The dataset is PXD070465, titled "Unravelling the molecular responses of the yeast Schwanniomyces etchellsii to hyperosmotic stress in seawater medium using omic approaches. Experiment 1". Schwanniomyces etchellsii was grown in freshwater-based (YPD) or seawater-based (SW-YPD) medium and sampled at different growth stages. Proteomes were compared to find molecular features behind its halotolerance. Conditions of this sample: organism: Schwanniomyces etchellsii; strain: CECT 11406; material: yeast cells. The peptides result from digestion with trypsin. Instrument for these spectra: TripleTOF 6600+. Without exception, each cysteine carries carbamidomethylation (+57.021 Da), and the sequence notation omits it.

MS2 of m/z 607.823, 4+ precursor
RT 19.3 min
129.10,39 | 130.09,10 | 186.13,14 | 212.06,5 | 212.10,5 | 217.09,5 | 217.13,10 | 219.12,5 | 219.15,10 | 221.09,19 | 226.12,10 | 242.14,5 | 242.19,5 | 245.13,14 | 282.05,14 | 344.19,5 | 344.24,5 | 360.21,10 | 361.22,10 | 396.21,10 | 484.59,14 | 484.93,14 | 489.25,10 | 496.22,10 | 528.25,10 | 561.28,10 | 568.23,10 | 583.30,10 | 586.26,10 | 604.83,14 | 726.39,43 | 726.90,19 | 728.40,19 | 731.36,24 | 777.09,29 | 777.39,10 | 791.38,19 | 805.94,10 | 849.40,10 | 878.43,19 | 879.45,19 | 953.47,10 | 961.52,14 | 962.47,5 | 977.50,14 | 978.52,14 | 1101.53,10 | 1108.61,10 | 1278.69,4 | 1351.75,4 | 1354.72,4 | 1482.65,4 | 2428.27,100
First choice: VFDKNTSGKPFVFGLGKGECIK, 60%
Measured neutral mass: 2427.263 Da
Explained peaks:
| m/z | ion |
|---|---|
| 129.10 | y1-H2O |
| 219.15 | a2 |
| 242.19 | y2-H2O |
| 396.21 | y7 2+ |
| 484.59 | y13 3+ |
| 489.25 | b9 2+ |
| 726.39 | y13 2+ |
| 849.40 | b8 |
| 961.52 | y9 |
| 977.50 | b9 |
| 1354.72 | y12 |
| 2428.27 | parent |